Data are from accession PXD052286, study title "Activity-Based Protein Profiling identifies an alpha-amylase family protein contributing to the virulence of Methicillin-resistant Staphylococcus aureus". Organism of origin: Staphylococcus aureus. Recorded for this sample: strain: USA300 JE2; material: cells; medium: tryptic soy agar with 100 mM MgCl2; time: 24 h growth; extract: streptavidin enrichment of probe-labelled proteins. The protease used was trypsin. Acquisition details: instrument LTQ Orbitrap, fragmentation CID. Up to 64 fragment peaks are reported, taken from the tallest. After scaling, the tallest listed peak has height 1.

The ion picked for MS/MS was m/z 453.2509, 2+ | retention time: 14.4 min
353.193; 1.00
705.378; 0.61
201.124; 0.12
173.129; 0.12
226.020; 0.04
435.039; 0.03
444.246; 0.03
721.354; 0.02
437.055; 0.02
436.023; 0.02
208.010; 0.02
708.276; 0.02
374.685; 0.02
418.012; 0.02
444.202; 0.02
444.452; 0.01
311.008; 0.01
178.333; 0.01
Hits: no confident match
Neutral mass: 904.487 Da